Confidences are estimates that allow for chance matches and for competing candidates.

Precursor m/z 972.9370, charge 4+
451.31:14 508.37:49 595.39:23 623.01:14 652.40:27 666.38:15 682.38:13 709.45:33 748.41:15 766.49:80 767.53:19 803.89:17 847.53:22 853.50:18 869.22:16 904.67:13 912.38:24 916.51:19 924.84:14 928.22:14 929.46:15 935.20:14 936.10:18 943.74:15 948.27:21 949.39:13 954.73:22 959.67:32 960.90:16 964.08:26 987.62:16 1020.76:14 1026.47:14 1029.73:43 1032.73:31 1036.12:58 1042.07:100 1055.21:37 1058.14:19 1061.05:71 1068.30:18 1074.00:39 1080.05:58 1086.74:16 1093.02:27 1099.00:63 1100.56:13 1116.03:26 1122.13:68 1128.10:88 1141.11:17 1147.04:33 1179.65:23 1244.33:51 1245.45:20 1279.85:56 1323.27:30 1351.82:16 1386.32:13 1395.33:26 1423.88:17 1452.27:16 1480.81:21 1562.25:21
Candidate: (tmtpro)-GGSGGSH(cam)GGGSGFGGESGGSYGGGEEASGSGGGYGGGSGK(tmtpro) 65%; or (tmtpro)-GGSGGSHGGGSGFGGE(cam)SGGSYGGGEEASGSGGGYGGGSGK(tmtpro) 5%
These differ only in where the modification sits.
Measured neutral mass: 3887.719 Da
Assignments for the leading candidate: y1 (451.31), y2 (508.37), y3 (595.39), y4 (652.40), y5 (709.45), y6 (766.49), y7 (929.46), y10 (1100.56), y12++ (623.01), y13++ (666.38), y19++ (916.51), b13++ (682.38), b16++ (803.89), b17++ (847.53), b19++ (904.67), b20++ (948.27), b21++ (1029.73), b22++ (1058.14), b23++ (1086.74), b25++ (1179.65), b26++ (1244.33), b27++ (1279.85), b28++ (1323.27), b29++ (1351.82), b30++ (1395.33), b31++ (1423.88), b32++ (1452.27), b33++ (1480.81), b34++ (1562.25), y6-H2O (748.41), b30-H2O++ (1386.32), y6 M+1 (767.53)

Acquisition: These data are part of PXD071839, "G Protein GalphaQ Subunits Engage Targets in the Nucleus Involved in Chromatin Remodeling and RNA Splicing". Sample: Homo sapiens. Sample details: strain: HEK293A; material: cells; extract: streptavidin pulldown of biotinylated proteins; multiplexed conditions: Galphaq(Q209L)-TurboID, Galphaq(wild type)-TurboID, TurboID-CaaX control. Cleavage enzyme: trypsin. The spectra come from Orbitrap Fusion, and fragmentation was by CID. Fragment masses are of low resolution, good to about 0.5 m/z.